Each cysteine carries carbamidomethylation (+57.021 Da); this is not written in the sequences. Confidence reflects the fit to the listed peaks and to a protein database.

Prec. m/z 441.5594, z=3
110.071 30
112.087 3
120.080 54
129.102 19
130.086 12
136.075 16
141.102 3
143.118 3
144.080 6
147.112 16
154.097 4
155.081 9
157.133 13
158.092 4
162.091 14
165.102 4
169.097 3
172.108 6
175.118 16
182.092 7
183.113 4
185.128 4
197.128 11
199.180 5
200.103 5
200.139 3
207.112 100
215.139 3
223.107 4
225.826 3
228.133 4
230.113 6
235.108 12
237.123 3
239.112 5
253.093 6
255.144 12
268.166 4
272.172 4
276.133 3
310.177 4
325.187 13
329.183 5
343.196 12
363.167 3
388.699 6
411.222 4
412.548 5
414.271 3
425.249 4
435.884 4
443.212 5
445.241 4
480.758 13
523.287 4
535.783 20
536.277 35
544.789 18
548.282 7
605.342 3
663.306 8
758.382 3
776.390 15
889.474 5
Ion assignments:
147.112 y1 +K
310.177 y2 +Y
411.222 y3 +T
548.282 y4 +H
663.306 y5 +D
776.390 y6 +L
388.699 y6++
889.474 y7 +I
445.241 y7++
480.758 y8++ +A
544.789 y9++ +Q
412.548 y10+++ +F
235.108 b2 +SF
363.167 b3 +Q
129.102 y1-H2O
130.086 y1-NH3
535.783 y9-H2O++
536.277 y9-NH3++
207.112 a2
435.884 prec-NH3+++
157.133 AI-CO internal
172.108 QA-CO internal
185.128 AI internal
200.103 QA internal
239.112 HT internal
253.093 DH internal
276.133 FQ internal
110.071 H immonium
120.080 F immonium
136.075 Y immonium
Assignment: SFQAILDHTYK, very high
Theoretical neutral mass: 1321.6667 Da; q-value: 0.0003; From protein: Actin-like protein 6A (ACTL6A, O96019); Protein's organism: Homo sapiens; Precursor neutral mass: 1321.656 Da; Stretches of unproven order: none

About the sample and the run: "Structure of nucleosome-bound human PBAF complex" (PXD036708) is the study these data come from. The sample under study is from Homo sapiens. Sample conditions: strain: Expi293F; material: purified recombinant PBAF complex bound to acetylated nucleosome; treatment: DSS cross-linking with ADP-BeF3. The enzyme used for digestion was trypsin. Instrument = Q Exactive; fragmentation = HCD.